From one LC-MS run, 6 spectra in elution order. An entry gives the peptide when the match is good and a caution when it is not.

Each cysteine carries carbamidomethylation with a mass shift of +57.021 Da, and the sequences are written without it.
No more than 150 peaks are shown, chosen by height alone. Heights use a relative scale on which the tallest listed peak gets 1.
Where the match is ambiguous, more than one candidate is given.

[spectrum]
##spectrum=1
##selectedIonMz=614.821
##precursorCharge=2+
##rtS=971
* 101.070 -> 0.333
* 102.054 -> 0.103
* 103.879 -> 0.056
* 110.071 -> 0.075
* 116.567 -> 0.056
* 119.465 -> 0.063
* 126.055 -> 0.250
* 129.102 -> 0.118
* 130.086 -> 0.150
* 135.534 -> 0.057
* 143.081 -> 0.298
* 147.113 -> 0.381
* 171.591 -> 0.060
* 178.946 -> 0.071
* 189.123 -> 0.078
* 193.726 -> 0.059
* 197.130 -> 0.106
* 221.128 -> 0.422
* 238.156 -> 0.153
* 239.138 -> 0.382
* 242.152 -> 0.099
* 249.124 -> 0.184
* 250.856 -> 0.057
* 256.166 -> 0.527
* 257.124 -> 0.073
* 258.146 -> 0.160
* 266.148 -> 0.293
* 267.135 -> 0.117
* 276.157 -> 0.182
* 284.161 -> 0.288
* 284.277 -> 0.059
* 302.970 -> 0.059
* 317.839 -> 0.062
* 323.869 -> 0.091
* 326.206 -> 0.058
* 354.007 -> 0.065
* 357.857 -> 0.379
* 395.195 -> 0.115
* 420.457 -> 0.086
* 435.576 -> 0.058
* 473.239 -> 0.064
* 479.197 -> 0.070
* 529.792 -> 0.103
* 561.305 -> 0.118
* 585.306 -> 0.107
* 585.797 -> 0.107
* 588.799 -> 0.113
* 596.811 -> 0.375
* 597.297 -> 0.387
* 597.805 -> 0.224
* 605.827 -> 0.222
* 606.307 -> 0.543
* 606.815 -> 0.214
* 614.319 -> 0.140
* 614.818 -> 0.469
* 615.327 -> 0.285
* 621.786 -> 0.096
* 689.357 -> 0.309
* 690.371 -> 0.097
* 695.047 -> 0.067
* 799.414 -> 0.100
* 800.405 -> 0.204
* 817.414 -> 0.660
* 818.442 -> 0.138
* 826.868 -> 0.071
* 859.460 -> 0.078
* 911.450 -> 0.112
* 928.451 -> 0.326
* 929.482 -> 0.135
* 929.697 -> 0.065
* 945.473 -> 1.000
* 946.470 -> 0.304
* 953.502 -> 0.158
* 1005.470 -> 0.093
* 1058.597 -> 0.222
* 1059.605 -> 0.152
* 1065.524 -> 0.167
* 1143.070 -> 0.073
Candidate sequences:
1) [+42.0106]-QLQQQREEK [strong]
Mods: acetylation on the N-terminus | Monoisotopic mass: 1227.6208 Da | Measured neutral mass: 1227.627 Da | Order not fixed by the main ion series: R6-E7
Interpreted peaks: 101.070 Q immonium, 102.054 E immonium, 129.102 y1-H2O, 130.086 y1-NH3, 143.081 a1, 147.113 y1, 242.152 int LQ, 256.166 a2, 257.124 int QQ, 258.146 y2-H2O, 266.148 b2-H2O, 267.135 b2-NH3, 276.157 y2, 284.161 b2, 395.195 b3-NH3, 473.239 y7++, 529.792 y8++, 561.305 y4, 606.307 p-NH3++, 614.818 p++, 689.357 y5, 799.414 y6-H2O, 800.405 y6-NH3, 817.414 y6, 928.451 y7-NH3, 945.473 y7, 946.470 y7 isotope

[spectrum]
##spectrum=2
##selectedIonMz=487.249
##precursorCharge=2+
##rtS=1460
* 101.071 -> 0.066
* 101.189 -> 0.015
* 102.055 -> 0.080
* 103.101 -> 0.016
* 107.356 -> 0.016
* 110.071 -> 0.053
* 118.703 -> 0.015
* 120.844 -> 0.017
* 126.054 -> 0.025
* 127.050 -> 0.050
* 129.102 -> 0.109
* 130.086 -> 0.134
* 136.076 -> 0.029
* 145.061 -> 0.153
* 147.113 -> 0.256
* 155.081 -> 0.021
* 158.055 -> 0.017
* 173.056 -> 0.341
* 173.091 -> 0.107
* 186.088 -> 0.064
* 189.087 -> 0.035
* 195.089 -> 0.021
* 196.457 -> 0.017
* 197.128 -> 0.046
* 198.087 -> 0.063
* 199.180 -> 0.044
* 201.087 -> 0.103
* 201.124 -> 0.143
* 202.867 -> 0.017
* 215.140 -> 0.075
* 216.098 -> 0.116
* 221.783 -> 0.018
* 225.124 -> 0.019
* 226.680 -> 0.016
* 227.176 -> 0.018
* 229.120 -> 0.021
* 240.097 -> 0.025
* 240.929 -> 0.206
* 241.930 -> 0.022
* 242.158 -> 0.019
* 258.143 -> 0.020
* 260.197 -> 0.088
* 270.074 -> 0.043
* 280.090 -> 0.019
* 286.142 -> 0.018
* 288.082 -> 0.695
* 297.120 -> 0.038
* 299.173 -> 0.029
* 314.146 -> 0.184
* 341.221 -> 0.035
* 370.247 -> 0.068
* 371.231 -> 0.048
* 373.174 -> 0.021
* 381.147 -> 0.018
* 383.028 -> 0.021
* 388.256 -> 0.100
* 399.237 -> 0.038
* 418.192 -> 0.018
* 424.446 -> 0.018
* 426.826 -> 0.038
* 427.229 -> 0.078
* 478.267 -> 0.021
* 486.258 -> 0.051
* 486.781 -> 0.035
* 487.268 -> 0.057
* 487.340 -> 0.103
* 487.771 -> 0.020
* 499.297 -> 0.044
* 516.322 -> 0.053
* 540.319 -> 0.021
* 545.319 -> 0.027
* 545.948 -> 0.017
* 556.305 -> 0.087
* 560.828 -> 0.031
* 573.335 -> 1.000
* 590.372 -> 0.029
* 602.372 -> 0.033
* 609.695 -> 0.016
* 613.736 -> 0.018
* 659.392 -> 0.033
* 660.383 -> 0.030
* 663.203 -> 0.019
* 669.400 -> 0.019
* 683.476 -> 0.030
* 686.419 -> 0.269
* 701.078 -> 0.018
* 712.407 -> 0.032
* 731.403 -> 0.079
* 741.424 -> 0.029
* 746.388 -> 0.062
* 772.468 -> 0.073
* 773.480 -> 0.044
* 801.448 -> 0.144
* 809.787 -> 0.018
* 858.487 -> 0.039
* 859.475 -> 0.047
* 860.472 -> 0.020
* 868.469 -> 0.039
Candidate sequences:
1) N[+0.9840]GDIGQQIK [very strong]
Mods: deamidation on N1 | Monoisotopic mass: 972.4876 Da | Measured neutral mass: 972.483 Da | Order not fixed by the main ion series: N1-G2, G5-Q6
Interpreted peaks: 101.071 Q immonium, 129.102 y1-H2O, 130.086 y1-NH3, 145.061 a2, 147.113 y1, 173.056 b2, 186.088 int GQ, 201.124 int DI-CO, 229.120 int DI, 260.197 y2, 270.074 b3-H2O, 286.142 int GDI, 288.082 b3, 299.173 int IGQ, 314.146 int GQQ, 370.247 y3-H2O, 371.231 y3-NH3, 388.256 y3, 427.229 int IGQQ, 556.305 y5-NH3, 573.335 y5, 686.419 y6, 801.448 y7

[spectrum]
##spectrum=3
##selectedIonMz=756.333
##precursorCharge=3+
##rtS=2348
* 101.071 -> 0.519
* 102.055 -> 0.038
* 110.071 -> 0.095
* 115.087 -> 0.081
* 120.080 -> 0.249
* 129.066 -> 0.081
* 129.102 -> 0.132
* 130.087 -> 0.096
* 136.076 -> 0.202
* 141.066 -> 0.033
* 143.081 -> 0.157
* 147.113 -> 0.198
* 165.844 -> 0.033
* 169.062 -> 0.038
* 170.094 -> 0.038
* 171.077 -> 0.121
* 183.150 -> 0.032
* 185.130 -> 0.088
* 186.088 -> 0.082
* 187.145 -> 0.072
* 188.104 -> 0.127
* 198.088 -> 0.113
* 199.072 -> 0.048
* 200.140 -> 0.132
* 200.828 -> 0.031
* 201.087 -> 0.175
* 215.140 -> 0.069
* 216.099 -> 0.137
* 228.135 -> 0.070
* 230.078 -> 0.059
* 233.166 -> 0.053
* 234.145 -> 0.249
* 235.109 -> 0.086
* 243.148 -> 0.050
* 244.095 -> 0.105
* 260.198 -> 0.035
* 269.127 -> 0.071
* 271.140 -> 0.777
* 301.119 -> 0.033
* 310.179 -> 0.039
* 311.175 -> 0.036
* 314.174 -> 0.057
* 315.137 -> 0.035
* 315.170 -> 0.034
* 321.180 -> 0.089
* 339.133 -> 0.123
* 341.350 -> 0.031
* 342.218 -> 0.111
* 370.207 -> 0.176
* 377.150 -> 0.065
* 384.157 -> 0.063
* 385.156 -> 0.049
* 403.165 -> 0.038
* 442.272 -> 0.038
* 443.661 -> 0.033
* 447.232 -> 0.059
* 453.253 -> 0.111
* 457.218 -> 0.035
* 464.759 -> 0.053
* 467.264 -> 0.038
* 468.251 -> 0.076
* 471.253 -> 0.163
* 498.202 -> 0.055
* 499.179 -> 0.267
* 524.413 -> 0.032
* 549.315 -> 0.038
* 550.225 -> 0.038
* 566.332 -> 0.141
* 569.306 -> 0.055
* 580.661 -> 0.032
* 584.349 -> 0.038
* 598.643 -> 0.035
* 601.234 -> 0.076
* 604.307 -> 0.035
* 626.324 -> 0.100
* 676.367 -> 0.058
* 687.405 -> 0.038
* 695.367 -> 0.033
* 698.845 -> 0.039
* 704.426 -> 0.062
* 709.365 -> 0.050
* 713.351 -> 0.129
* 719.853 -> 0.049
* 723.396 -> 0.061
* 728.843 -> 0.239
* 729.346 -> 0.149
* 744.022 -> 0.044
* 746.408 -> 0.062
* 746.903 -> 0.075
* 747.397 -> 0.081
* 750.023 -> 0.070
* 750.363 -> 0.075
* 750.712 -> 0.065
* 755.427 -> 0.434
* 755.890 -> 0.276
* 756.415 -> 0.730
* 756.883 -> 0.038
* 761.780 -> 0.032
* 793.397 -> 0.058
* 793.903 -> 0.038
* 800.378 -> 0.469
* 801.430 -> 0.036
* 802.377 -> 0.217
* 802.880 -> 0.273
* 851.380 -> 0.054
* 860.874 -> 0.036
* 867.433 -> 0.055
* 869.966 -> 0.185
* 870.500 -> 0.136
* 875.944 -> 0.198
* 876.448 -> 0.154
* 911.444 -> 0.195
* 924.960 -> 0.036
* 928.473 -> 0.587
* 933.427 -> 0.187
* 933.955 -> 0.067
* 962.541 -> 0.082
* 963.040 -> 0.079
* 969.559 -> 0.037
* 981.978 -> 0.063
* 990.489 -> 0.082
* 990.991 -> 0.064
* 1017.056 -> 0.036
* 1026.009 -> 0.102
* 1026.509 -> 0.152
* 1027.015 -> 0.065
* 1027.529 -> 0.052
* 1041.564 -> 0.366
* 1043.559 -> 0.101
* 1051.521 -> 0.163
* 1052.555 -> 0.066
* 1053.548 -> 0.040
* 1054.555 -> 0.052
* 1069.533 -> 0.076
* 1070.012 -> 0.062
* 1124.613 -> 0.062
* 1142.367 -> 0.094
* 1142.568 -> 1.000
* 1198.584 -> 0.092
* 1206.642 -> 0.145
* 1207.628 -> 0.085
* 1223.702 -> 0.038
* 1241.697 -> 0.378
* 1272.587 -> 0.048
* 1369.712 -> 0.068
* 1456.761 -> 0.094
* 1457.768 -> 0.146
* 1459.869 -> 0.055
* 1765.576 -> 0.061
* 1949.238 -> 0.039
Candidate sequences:
1) QSAN[+0.9840]DFFSYYDSHRQSVSK [weak]
2) QSANDFFSYYDSHRQSVSK as its M+1 isotope [weak]
Measured neutral mass: 2265.977 Da
Interpreted peaks under the best match: 101.071 a1, 110.071 H immonium, 120.080 F immonium, 129.102 y1-H2O, 130.087 y1-NH3, 136.076 Y immonium, 147.113 y1, 188.104 a2, 198.088 b2-H2O, 199.072 b2-NH3, 216.099 b2, 234.145 y2, 269.127 b3-H2O, 384.157 b4-H2O, 464.759 y8++, 499.179 b5-H2O, 719.853 y12-H2O++, 728.843 y12++, 729.346 y12++ isotope, 802.377 y13++, 802.880 y13++ isotope, 933.427 y15++, 1026.509 y9-NH3

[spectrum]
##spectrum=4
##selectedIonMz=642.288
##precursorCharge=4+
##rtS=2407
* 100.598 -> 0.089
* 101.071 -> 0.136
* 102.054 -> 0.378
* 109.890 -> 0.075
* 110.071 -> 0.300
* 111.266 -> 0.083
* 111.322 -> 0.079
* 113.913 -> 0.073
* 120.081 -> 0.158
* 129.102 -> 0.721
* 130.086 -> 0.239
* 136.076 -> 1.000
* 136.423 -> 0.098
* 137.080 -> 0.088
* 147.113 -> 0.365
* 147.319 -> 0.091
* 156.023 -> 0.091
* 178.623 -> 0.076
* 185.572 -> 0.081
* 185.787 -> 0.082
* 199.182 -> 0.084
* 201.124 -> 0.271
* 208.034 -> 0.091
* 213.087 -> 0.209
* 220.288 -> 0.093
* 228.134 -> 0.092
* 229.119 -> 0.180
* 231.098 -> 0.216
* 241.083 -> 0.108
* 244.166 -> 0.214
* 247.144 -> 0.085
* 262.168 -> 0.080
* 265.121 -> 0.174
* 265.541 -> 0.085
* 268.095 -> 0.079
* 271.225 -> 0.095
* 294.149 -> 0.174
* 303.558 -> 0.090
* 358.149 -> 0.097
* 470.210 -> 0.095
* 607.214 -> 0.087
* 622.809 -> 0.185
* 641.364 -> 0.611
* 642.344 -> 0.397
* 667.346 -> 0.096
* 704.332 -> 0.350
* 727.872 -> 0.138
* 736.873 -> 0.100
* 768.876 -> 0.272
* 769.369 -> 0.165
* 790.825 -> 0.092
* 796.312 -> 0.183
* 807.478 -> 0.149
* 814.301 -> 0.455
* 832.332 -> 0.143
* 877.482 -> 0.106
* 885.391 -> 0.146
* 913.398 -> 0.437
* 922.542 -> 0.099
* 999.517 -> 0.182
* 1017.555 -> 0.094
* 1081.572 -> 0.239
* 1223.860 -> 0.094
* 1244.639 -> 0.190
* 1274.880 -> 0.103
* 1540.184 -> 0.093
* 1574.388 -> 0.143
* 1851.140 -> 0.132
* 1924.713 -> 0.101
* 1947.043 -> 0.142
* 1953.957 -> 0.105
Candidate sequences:
1) EEYGHSEVVEYYCNPRFLM[+15.9949]K [weak]
Measured neutral mass: 2565.123 Da
Interpreted peaks: 102.054 a1, 110.071 H immonium, 120.081 F immonium, 129.102 y1-H2O, 130.086 y1-NH3, 136.076 Y immonium, 137.080 Y immonium isotope, 147.113 y1, 231.098 a2, 241.083 b2-H2O, 294.149 y2, 358.149 int YGH, 622.809 y9++, 704.332 y10++, 814.301 b7-H2O

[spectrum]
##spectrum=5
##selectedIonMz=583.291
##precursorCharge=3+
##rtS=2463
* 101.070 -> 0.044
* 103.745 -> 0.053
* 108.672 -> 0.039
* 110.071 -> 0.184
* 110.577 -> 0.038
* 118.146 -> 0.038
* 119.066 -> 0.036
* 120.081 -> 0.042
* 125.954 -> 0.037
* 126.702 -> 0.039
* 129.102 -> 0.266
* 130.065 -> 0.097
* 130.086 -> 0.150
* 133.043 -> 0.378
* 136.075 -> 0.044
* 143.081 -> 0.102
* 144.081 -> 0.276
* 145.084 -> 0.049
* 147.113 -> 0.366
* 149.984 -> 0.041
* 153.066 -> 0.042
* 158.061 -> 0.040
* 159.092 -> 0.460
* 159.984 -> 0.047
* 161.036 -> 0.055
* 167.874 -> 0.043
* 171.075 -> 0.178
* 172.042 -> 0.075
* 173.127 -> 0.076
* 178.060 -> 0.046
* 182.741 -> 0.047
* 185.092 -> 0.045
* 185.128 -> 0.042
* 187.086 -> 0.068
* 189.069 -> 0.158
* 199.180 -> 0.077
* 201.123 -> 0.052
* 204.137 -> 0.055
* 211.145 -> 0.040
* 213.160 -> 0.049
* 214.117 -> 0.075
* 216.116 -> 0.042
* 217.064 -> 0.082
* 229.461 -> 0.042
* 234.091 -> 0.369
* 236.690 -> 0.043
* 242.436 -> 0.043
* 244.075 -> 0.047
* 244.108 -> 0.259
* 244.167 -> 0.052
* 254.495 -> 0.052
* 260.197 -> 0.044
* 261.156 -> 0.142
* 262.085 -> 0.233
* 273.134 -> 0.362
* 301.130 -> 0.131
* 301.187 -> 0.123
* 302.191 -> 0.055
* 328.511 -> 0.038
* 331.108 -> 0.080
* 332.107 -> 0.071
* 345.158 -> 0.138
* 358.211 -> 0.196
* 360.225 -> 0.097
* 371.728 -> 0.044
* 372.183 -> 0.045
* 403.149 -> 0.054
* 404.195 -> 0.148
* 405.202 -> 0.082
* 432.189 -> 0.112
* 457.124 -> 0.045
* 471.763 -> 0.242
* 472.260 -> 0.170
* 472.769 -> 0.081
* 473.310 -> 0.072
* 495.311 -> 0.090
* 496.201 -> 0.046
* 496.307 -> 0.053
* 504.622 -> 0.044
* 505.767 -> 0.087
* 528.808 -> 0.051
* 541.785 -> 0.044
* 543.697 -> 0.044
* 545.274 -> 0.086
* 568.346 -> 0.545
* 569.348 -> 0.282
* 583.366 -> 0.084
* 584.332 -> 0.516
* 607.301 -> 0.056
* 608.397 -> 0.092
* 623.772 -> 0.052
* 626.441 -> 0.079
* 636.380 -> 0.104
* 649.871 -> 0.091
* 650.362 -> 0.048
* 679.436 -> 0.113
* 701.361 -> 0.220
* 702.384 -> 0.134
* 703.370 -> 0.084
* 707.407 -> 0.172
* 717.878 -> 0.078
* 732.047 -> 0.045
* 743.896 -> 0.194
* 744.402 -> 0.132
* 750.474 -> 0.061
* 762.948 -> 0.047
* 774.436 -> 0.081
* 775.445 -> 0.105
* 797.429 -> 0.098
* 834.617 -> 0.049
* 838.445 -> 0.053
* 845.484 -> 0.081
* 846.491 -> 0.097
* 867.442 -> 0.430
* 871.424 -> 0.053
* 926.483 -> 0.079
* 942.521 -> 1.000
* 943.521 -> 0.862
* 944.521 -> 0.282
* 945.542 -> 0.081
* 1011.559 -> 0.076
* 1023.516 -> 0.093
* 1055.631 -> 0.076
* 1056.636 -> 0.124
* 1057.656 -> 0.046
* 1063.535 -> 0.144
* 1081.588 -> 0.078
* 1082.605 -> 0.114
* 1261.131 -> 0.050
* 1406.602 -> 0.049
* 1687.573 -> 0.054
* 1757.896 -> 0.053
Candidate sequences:
1) CTSTGWIPAPRCTLK [strong]
Mods: only the fixed ones | Monoisotopic mass: 1746.8545 Da | Measured neutral mass: 1746.851 Da | Order not fixed by the main ion series: C1-T2, S3-I7, P8-A9, P10-T13
Interpreted peaks: 129.102 y1-H2O, 130.086 y1-NH3, 133.043 a1, 147.113 y1, 159.092 W immonium, 234.091 a2, 244.075 b2-H2O, 260.197 y2, 262.085 b2, 331.108 b3-H2O, 345.158 int TGW, 432.189 int STGW, 471.763 y8++, 743.896 y13++, 744.402 y13++ isotope, 774.436 y6, 942.521 y8, 943.521 y8 isotope, 944.521 y8 2nd isotope

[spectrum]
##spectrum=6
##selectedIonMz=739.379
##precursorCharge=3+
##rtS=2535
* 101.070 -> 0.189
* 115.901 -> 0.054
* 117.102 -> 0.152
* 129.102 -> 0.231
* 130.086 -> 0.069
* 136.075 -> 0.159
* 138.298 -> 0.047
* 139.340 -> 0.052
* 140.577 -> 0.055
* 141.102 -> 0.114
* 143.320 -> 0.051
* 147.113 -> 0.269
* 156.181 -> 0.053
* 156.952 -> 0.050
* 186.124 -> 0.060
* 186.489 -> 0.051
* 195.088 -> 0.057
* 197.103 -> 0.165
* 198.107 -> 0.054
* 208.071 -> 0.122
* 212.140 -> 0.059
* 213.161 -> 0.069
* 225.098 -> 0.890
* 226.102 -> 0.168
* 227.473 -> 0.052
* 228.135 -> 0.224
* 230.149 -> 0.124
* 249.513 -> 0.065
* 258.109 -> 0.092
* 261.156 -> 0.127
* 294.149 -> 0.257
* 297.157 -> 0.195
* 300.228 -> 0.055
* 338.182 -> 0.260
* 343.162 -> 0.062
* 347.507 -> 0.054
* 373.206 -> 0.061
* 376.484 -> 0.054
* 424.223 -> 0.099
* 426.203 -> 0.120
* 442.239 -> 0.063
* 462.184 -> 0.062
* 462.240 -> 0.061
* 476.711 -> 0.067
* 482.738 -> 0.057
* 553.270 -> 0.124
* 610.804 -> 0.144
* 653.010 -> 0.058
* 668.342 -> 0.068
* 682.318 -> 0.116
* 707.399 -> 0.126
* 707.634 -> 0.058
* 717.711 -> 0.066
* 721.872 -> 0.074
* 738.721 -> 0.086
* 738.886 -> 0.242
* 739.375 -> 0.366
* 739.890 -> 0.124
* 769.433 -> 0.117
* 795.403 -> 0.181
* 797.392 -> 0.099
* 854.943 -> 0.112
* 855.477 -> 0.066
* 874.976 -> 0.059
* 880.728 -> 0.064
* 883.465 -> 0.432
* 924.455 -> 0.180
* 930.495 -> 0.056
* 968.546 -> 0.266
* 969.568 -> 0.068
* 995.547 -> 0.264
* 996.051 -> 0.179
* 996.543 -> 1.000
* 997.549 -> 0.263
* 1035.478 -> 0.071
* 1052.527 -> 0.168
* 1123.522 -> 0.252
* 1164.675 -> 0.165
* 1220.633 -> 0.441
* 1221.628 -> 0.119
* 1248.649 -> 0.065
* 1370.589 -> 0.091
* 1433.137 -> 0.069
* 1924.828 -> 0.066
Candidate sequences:
1) VQDLERAALPAQELEEYNK [very strong]
Mods: none | Monoisotopic mass: 2215.1121 Da | Measured neutral mass: 2215.115 Da | Order not fixed by the main ion series: V1-Q2, L4-A8, A11-E13
Interpreted peaks: 101.070 Q immonium, 129.102 y1-H2O, 130.086 y1-NH3, 136.075 Y immonium, 147.113 y1, 228.135 b2, 261.156 y2, 297.157 int PAQ, 343.162 b3, 424.223 y3, 442.239 b8++, 553.270 y4, 610.804 y10++, 682.318 y5, 739.375 p+++, 795.403 y6, 883.465 b8, 996.543 b9, 997.549 b9 isotope, 1035.478 y8-NH3, 1123.522 y9

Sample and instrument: Sample source (organism): Homo sapiens. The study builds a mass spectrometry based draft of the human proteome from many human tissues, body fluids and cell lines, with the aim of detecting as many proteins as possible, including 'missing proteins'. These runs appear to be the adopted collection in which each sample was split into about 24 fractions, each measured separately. The protease here was trypsin. Fragmentation: HCD.